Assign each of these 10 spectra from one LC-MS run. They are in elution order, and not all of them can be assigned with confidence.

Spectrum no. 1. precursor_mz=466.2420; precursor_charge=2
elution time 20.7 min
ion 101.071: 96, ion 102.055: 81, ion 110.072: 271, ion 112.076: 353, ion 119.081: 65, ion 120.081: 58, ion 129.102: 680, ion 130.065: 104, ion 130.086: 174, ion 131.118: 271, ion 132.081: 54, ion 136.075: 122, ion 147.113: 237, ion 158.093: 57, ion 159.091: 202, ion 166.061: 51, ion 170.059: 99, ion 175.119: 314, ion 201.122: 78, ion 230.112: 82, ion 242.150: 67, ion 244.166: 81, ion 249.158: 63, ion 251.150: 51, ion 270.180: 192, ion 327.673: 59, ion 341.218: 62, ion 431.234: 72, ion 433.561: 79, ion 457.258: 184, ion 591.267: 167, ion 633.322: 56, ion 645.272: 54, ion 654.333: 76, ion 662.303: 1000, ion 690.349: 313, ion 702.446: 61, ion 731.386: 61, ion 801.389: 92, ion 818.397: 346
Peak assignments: none made
Call: no confident match
Observed mass: 930.469 Da

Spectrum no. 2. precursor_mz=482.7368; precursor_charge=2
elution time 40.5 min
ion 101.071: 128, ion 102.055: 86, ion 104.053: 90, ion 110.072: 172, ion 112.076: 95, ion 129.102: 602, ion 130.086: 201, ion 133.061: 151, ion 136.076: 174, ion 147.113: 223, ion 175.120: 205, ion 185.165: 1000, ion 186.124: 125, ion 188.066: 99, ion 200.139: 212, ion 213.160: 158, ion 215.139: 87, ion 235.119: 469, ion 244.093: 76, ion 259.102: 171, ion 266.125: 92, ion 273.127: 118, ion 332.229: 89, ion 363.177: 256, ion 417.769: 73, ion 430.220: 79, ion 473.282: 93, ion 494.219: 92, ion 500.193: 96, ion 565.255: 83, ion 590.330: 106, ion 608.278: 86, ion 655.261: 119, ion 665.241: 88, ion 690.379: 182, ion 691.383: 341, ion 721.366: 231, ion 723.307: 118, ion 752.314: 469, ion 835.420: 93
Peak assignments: none made
Call: no confident match
Observed mass: 963.459 Da

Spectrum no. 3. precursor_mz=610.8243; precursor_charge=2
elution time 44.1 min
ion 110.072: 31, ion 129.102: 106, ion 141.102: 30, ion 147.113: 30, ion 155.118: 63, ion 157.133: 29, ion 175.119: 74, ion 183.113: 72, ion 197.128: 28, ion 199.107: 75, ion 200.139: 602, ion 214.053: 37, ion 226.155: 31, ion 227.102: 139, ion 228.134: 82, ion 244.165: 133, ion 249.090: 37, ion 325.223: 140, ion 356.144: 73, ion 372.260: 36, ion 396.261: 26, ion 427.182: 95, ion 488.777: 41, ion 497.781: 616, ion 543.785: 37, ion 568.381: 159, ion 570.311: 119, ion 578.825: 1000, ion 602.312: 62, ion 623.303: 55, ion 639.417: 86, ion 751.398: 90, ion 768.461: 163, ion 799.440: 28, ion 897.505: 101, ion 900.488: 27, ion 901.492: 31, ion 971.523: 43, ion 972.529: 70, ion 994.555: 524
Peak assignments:
- 175.12: y1 +R
- 578.83: parent-CH4SO 2+
- 602.31: parent-NH3 2+
Call: REM[Oxidation]LTSVNVR
Probability correct: 60%
Observed mass: 1219.634 Da
Apparently also in the isolation window: NIPEEAPVKPK, charge 2, m/z 611.34; its peaks: y1 147.11, b2 228.13, y2 244.17, y3 372.26, y5 568.38, y6 639.42, y7 768.46, y8 897.51, y9 994.56

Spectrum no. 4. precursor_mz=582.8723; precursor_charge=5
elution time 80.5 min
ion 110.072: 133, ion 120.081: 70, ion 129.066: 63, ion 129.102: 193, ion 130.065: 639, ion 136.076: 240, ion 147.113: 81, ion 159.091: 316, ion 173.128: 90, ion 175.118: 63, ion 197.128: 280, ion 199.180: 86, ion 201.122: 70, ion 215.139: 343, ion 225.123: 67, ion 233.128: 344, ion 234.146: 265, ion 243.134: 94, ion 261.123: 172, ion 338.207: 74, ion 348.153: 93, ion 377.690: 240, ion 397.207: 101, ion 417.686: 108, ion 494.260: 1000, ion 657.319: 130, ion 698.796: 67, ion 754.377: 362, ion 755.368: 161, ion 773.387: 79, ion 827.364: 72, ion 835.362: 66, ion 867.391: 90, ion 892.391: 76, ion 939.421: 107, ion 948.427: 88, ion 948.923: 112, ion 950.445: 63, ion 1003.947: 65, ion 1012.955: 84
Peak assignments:
- 147.11: y1 +K
- 234.15: y2 +S
- 397.21: y3 +Y
- 494.26: y4 +P
- 657.32: y5 +Y
- 754.38: y6 +P
- 377.69: y6 2+
- 243.13: b2 +EI
- 129.10: y1-H2O
- 225.12: b2-H2O
- 338.21: b3-H2O
- 1012.96: b17-H2O 2+
- 215.14: a2
- 233.13: int. PY-CO
- 261.12: int. PY
- 348.15: int. PYS
- 110.07: imm(H)
- 136.08: imm(Y)
- 159.09: imm(W)
Call: EIILNAHEEEHHESTWSNPYPYSK
Probability correct: 90%
Chemical formula: C130H184N34O43; Theoretical neutral mass: 2909.3257 Da; Share of listed intensity explained: 63%; Backbone bonds with an ion: 7 of 23; Observed mass: 2909.325 Da

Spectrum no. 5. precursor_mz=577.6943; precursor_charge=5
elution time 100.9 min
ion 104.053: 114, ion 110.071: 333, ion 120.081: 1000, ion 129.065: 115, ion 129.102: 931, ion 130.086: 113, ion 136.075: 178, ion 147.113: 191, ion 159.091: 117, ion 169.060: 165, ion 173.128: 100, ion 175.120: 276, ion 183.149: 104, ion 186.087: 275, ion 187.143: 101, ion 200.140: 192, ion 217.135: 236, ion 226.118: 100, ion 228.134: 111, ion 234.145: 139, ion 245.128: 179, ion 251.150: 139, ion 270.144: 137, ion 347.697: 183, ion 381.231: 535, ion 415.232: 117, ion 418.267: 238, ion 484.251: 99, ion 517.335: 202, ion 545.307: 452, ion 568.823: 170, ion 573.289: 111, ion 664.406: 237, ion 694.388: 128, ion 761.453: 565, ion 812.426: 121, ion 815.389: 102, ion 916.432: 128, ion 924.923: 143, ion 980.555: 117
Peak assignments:
- 147.11: y1 +K
- 234.15: y2 +S
- 418.27: y4 +AL
- 517.34: y5 +V
- 664.41: y6 +F
- 761.45: y7 +P
- 381.23: y7 2+
- 186.09: b2 +GQ
- 573.29: b5 +LHH
- 924.92: b16 2+
- 129.10: y1-H2O
- 130.09: y1-NH3
- 169.06: b2-NH3
- 217.14: int. FP-CO
- 245.13: int. FP
- 251.15: int. LH
- 415.23: int. PFVA
- 104.05: imm(M)
- 110.07: imm(H)
- 120.08: imm(F)
Call: GQLHHNTGEETRLEMDKFPFVALSK
Probability correct: 90%
Chemical formula: C127H198N36O39S; Theoretical neutral mass: 2883.4338 Da; Share of listed intensity explained: 66%; Backbone bonds with an ion: 9 of 24; Observed mass: 2883.435 Da

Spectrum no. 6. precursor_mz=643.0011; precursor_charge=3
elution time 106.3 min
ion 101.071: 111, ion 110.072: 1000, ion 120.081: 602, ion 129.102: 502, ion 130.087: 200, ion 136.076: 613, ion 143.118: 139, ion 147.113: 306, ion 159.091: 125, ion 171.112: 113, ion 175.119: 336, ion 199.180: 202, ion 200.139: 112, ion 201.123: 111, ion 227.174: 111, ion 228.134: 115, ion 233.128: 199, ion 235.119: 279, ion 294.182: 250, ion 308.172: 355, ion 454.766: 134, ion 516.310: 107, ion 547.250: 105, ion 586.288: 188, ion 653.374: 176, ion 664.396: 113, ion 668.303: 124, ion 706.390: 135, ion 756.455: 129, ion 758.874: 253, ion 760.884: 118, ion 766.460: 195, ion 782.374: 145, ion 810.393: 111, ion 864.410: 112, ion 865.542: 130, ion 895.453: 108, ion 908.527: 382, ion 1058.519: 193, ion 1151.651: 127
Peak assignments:
- 147.11: y1 +K
- 294.18: y2 +F
- 664.40: y6
- 908.53: y8 +PF
- 454.77: y8 2+
- 760.88: y13 2+
- 171.11: b2 +LG
- 308.17: b3 +H
- 129.10: y1-H2O
- 130.09: y1-NH3
- 864.41: b8-H2O
- 758.87: b14-H2O 2+
- 143.12: a2
- 201.12: int. TV
- 235.12: int. HP
- 101.07: imm(Q)
- 110.07: imm(H)
- 120.08: imm(F)
Call: LGHVDQMTHPFGLTVFK
Probability correct: 90%
Chemical formula: C89H135N23O23S; Theoretical neutral mass: 1925.9822 Da; Share of listed intensity explained: 57%; Backbone bonds with an ion: 7 of 16; From protein: Low-density lipoprotein receptor-related protein 2 (Lrp2, A2ARV4); Observed mass: 1925.981 Da

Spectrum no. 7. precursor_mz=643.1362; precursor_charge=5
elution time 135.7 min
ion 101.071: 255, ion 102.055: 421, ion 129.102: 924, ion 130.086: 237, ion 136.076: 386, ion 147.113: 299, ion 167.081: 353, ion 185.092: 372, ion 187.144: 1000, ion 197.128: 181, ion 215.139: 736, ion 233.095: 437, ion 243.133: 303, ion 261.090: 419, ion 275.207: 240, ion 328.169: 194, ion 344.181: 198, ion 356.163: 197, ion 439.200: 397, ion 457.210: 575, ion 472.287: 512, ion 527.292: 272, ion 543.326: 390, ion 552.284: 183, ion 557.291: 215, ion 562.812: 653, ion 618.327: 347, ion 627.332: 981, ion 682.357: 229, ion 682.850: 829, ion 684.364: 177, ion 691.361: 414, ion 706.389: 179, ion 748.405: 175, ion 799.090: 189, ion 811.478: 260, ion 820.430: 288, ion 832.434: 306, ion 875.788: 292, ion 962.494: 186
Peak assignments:
- 147.11: y1 +K
- 275.21: y2 +K
- 811.48: y7
- 527.29: y9 2+ +NQ
- 562.81: y10 2+ +A
- 627.33: y11 2+ +E
- 691.36: y12 2+ +Q
- 684.36: y18 3+
- 832.43: y22 3+
- 261.09: b2 +EM
- 129.10: y1-H2O
- 130.09: y1-NH3
- 618.33: y11-H2O 2+
- 682.36: y12-H2O 2+
- 682.85: y12-NH3 2+
- 356.16: b3-H2O
- 457.21: b4-H2O
- 102.06: a1
- 233.10: a2
- 187.14: int. IT-CO
- 197.13: int. IT-H2O
- 215.14: int. IT
- 243.13: int. LE
- 344.18: int. TLE
- 101.07: imm(Q)
Call: EMITLETTLEKLEGELQEANQSHQALKK
Probability correct: 90%
Chemical formula: C137H231N37O49S; Theoretical neutral mass: 3210.6442 Da; Share of listed intensity explained: 72%; Backbone bonds with an ion: 10 of 27; From protein: V-type proton ATPase 116 kDa subunit a 4 (Atp6v0a4, Q920R6); Observed mass: 3210.645 Da

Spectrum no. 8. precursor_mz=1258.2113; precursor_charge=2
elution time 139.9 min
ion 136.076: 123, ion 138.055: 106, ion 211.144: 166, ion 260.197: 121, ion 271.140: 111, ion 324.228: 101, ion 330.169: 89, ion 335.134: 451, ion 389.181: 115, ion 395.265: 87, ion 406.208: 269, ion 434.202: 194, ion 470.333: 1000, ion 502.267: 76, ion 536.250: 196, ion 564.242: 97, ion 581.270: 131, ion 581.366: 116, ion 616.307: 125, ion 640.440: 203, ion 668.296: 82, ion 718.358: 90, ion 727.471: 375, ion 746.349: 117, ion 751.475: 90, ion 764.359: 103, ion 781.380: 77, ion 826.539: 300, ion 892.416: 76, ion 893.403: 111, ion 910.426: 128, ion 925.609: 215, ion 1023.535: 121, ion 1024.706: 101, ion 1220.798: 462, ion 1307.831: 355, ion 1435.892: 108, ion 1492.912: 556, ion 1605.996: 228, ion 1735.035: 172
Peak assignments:
- 260.20: y2 +IK
- 470.33: y4 +PL
- 640.44: y6 +GL
- 727.47: y7 +S
- 826.54: y8 +V
- 925.61: y9 +V
- 1220.80: y12 +PVV
- 1307.83: y13 +S
- 1435.89: y14 +Q
- 1492.91: y15 +G
- 1606.00: y16 +L
- 1735.04: y17 +E
- 335.13: b3 +YGN
- 434.20: b4 +V
- 581.27: b5 +F
- 668.30: b6 +S
- 781.38: b7 +L
- 910.43: b8 +E
- 564.24: b5-NH3
- 764.36: b7-NH3
- 892.42: b8-H2O
- 893.40: b8-NH3
- 406.21: a4
- 211.14: int. LP
- 271.14: int. GNV
- 324.23: int. LPL
- 395.27: int. PVVV
- 581.37: int. PVVVVS
- 136.08: imm(Y)
Call: YGNVFSLELGQSPVVVVSGLPLIK
Probability correct: 99%
Chemical formula: C118H191N27O33; Theoretical neutral mass: 2514.4098 Da; Share of listed intensity explained: 84%; Backbone bonds with an ion: 16 of 23; From protein: Cytochrome P450 2J5 (Cyp2j5, O54749); Observed mass: 2514.408 Da

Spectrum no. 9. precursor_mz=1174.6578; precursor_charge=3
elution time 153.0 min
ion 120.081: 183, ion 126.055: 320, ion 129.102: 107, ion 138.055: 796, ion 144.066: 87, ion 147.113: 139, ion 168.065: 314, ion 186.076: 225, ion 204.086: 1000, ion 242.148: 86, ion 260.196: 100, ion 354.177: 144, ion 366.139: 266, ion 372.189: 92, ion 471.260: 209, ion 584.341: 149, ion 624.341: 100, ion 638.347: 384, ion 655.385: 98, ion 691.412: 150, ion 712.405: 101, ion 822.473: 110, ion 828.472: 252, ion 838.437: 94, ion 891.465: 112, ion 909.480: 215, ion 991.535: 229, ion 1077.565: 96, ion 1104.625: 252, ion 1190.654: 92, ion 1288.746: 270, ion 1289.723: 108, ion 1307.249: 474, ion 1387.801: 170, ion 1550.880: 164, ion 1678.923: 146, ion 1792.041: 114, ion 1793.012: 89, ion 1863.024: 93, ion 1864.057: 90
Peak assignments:
- 147.11: y1 +K
- 260.20: y2 +L
- 691.41: y6
- 828.47: y7 +H
- 991.54: y8 +Y
- 1104.63: y9 +L
- 1288.75: y11 +LA
- 1387.80: y12 +V
- 1550.88: y13 +Y
- 1678.92: y14 +Q
- 1792.04: y15 +L
- 1863.02: y16 +A
- 1307.25: y24 2+
- 838.44: b11
- 909.48: b12 +A
- 1077.57: b14 +PA
- 1190.65: b15 +L
- 129.10: y1-H2O
- 891.47: b12-H2O
- 242.15: int. LQ
- 354.18: int. PGGAA
- 120.08: imm(F)
Call: LSLGGGPGGAAAPALGALDLALQYVLALYHGQVFLK
Probability correct: 90%
Chemical formula: C165H261N41O44; Theoretical neutral mass: 3520.9446 Da; Share of listed intensity explained: 45%; Backbone bonds with an ion: 16 of 35; From protein: Transmembrane protein 229A (Tmem229a, B9EJI9); Observed mass: 3520.952 Da

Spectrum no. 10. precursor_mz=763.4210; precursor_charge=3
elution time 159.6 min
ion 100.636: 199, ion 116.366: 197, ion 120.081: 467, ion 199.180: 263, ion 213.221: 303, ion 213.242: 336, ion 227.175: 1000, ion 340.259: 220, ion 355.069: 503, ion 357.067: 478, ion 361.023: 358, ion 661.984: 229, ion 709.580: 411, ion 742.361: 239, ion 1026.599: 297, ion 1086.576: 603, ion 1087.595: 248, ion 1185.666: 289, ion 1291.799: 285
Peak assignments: none made
Call: unassigned
Observed mass: 2287.241 Da

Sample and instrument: The specimen is from Mus musculus. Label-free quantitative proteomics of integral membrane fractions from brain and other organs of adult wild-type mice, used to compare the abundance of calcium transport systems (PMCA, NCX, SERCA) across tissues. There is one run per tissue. Membrane preparations extracted with 100 mM Na2CO3 pH 11, pellets solubilized in ComplexioLyte91, short SDS-PAGE, in-gel tryptic digestion; nanoLC C18 reversed-phase, LTQ Orbitrap XL (also Q Exactive HF-X), label-free quantification. The sample: genotype: wild type; material: kidney; extract: integral membrane fraction (carbonate-extracted); time: adult. Proteins were subjected to digestion with trypsin.